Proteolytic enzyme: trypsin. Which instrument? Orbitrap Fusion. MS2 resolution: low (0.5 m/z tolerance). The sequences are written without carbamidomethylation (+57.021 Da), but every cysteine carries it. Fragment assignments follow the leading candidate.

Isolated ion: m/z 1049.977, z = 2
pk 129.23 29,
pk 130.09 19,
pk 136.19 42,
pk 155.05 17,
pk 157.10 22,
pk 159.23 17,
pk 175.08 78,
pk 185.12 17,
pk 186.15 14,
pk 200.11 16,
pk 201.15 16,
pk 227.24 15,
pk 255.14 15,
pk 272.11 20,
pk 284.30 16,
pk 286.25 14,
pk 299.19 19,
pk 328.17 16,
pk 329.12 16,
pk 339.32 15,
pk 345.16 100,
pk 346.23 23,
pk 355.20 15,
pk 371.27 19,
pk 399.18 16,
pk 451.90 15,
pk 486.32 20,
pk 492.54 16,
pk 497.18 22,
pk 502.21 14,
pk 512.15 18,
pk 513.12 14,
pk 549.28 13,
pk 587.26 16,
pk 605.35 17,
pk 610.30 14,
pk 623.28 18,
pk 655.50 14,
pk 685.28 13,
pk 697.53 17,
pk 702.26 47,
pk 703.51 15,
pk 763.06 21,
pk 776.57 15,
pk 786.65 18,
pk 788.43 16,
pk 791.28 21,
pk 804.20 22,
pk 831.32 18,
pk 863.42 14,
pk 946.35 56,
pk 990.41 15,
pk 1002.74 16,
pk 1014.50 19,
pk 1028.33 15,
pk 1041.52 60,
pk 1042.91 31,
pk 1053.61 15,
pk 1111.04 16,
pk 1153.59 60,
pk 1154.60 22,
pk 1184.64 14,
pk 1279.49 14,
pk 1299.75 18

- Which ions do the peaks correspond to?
  y1 (175.08), y3 (345.16), y5 (623.28), y10 (1153.59), b2 (272.11), b4 (587.26), b5 (702.26), b6 (831.32), b7 (946.35), y1-H2O (157.10), y3-NH3 (328.17), b2-NH3 (255.14), b5-NH3 (685.28), immonium Y (136.19), y10 13C (1154.60)

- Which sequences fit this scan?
  * RDWEDEDFGQVVYDAVR (0.99)

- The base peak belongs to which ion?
  At m/z 345.16 the ion is y3, which denotes the last 3 residues (AVR), charge 1+.

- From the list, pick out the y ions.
  y1, y3, y5 and y10.

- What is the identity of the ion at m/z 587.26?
  m/z 587.26 is b4: the first 4 residues (RDWE), charge 1+.